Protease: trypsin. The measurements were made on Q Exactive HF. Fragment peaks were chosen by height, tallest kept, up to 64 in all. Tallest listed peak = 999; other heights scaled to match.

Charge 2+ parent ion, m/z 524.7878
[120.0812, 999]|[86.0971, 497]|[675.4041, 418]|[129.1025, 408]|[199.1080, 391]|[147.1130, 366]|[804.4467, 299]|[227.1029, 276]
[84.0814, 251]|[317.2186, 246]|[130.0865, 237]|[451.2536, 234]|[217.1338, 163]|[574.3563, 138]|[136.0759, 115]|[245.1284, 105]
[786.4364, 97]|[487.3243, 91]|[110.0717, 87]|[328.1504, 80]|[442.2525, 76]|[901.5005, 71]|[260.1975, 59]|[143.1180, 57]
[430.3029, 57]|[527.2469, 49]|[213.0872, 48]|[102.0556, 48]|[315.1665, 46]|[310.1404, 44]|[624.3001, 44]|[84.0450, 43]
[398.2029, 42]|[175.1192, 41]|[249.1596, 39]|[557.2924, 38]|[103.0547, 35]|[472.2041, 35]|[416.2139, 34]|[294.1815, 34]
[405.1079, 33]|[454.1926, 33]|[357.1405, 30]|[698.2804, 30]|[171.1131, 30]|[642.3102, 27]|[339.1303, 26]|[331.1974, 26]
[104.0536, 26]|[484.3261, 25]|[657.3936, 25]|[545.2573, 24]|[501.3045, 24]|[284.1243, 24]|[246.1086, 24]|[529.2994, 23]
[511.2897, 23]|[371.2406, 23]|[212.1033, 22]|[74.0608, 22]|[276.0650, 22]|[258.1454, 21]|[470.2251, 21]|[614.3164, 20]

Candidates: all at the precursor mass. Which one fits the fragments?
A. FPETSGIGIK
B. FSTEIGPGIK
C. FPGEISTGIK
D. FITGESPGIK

FPETSGIGIK, choice A.

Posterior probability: 99%
Annotated peaks:
  74.0608 immonium T
  84.0450 immonium E-H2O
  84.0814 immonium K-NH3
  86.0971 immonium L/I
  102.0556 immonium E
  120.0812 immonium F
  129.1025 y(1)-H2O
  130.0865 y(1)-NH3
  143.1180 int. GI-CO
  147.1130 y(1)
  171.1131 int. GI
  199.1080 int. PE-CO
  217.1338 a(2)
  227.1029 int. PE
  245.1284 b(2)
  246.1086 int. TSG
  258.1454 int. SGI
  260.1975 y(2)
  310.1404 int. PET-H2O
  315.1665 int. SGIG
  317.2186 y(3)
  328.1504 int. PET
  430.3029 y(4)
  442.2525 y(9)-H2O 2+
  451.2536 y(9) 2+
  472.2041 int. PETSG
  487.3243 y(5)
  574.3563 y(6)
  657.3936 y(7)-H2O
  675.4041 y(7)
  786.4364 y(8)-H2O
  804.4467 y(8)
  901.5005 y(9)